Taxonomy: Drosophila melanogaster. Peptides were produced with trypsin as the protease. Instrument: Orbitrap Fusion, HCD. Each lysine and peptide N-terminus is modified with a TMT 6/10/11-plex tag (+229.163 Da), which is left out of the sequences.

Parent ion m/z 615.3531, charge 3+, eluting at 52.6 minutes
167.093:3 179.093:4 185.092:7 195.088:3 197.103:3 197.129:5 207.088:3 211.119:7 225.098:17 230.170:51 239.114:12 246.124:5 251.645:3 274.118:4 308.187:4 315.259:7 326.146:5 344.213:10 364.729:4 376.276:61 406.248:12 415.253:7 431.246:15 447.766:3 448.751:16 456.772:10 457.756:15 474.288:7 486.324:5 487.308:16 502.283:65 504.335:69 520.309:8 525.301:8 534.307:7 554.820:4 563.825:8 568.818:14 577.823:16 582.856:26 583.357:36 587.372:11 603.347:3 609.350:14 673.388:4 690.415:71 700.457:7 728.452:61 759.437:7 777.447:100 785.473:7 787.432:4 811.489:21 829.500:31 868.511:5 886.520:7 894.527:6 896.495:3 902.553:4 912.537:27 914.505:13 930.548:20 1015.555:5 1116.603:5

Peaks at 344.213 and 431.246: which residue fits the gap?
It works out to 87.033, which fits serine (S) (residue mass 87.032).

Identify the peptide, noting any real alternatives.
#1 NSALITTHSWQK [0.99]

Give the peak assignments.
376.28 -> y1 +K, 504.34 -> y2 +Q, 690.42 -> y3 +W, 777.45 -> y4 +S, 914.51 -> y5 +H, 457.76 -> y5++, 1015.56 -> y6 +T, 1116.60 -> y7 +T, 344.21 -> b1 +N, 431.25 -> b2 +S, 502.28 -> b3 +A, 728.45 -> b5 +LI, 829.50 -> b6 +T, 930.55 -> b7 +T, 534.31 -> b8++ +H, 577.82 -> b9++ +S, 486.32 -> y2-H2O, 487.31 -> y2-NH3, 673.39 -> y3-NH3, 759.44 -> y4-H2O, 896.50 -> y5-H2O, 448.75 -> y5-H2O++, 811.49 -> b6-H2O, 912.54 -> b7-H2O, 525.30 -> b8-H2O++, 568.82 -> b9-H2O++, 474.29 -> a3, 700.46 -> a5, 902.55 -> a7, 609.35 -> parent-H2O+++, 197.10 -> internal HS-CO, 207.09 -> internal HS-H2O, 211.12 -> internal TH-CO, 225.10 -> internal HS, 239.11 -> internal TH, 246.12 -> internal SW-CO, 274.12 -> internal SW, 326.15 -> internal THS, 230.17 -> whole tag

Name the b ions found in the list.
b1, b2, b3, b5, b6, b7, b8 and b9.

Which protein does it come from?
Cytochrome b5-related protein (Cyt-b5-r, P19967), residues 20 to 31.

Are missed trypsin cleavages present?
No missed sites.

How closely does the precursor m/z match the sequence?
m/z (calc) = 615.3525; error = +0.9 ppm.